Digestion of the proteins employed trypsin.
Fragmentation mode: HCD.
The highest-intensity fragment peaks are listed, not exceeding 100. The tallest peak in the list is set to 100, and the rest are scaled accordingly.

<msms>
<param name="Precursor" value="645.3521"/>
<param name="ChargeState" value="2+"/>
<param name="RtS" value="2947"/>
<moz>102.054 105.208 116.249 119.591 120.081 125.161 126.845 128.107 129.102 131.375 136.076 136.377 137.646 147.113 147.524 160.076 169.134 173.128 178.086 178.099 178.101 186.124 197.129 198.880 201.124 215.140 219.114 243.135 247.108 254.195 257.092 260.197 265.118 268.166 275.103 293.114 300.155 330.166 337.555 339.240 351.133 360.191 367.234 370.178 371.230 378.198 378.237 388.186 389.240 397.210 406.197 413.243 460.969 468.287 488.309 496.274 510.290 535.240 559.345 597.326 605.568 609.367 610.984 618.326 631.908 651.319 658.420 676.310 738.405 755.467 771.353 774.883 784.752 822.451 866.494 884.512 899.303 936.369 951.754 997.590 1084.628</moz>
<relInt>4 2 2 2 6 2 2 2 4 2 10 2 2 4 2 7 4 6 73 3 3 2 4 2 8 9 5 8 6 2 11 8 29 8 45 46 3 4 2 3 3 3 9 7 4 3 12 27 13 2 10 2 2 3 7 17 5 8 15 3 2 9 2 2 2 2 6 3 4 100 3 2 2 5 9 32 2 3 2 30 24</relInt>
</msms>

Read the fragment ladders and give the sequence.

The precursor, m/z 645.3521 with charge state 2+, has neutral mass 1288.690 Da.

y series, reading in from the C-terminus, initial value water plus a proton (19.018):
y1 147.113: +128.095 = K
y2 260.197: +113.084 = L/I
y3 389.240: +129.043 = E
y4 488.309: +99.069 = V
y5 559.345: +71.036 = A
y6 658.420: +99.075 = V
y7 755.467: +97.047 = P
y8 884.512: +129.045 = E
y9 997.590: +113.078 = L/I
y10 1084.628: +87.038 = S
Gap from the last y ion to MH+: 205.07 = Y with the terminal +42.01

Reading the b ions from the N-terminus, with a proton (1.007) as the start:
b2 293.114: +292.107 = a gap that fits E + Y (order open)
b3 406.197: +113.083 = L/I
b4 535.240: +129.043 = E

Spectrum assigned to [Acetyl]-YSLEPVAVELK (calc. 1288.691 Da). Note that the steps do not separate L from I.

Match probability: 0.99
Annotation:
- 102.054: Imm-E
- 129.102: y1-H2O
- 136.076: Imm-Y
- 147.113: y1
- 169.134: PV-CO internal
- 173.128: SL-CO internal
- 178.086: a1
- 197.129: PV internal
- 201.124: SL internal
- 215.140: LE-CO internal
- 243.135: LE internal
- 260.197: y2
- 265.118: a2
- 268.166: PVA internal
- 275.103: b2-H2O
- 293.114: b2
- 300.155: AVE internal
- 330.166: SLE internal
- 367.234: PVAV internal
- 371.230: y3-H2O
- 378.237: y7++
- 388.186: b3-H2O
- 389.240: y3
- 397.210: EPVA internal
- 406.197: b3
- 413.243: AVEL internal
- 488.309: y4
- 496.274: PVAVE internal
- 535.240: b4
- 559.345: y5
- 658.420: y6
- 755.467: y7
- 866.494: y8-H2O
- 884.512: y8
- 997.590: y9
- 1084.628: y10